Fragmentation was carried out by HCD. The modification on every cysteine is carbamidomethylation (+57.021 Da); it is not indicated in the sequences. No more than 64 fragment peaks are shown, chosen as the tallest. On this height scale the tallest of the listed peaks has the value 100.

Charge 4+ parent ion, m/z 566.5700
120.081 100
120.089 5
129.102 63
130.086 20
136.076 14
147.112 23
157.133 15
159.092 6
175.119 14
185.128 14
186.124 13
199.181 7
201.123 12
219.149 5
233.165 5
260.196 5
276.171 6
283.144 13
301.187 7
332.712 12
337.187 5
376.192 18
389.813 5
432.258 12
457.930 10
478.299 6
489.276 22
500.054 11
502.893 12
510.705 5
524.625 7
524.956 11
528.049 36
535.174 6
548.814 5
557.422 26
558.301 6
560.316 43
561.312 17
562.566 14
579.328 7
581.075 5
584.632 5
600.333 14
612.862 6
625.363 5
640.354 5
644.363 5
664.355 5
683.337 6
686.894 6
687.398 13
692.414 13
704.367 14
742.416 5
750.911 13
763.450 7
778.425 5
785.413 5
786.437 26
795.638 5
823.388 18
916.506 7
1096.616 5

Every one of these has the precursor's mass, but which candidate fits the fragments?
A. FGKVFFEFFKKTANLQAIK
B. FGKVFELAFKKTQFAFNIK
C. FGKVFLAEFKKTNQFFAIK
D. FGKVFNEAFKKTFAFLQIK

C, FGKVFLAEFKKTNQFFAIK. Per candidate, the matched b and y ions number 6 for A, 10 for B, 17 for C and 6 for D.

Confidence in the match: near certain
Annotation: 120.08 -> Imm-F | 129.10 -> y1-H2O | 130.09 -> y1-NH3 | 147.11 -> y1 | 260.20 -> y2 | 432.26 -> b4 | 457.93 -> y11^3+ | 478.30 -> y4 | 524.63 -> y13^3+ | 524.96 -> y13^3+ iso1 | 548.81 -> y9^2+ | 561.31 -> b5-H2O | 579.33 -> b5 | 612.86 -> y10^2+ | 625.36 -> y5 | 644.36 -> y16^3+ | 692.41 -> b6 | 750.91 -> y12^2+ | 763.45 -> b7 | 786.44 -> y13^2+ | 916.51 -> y15^2+ | 1096.62 -> y9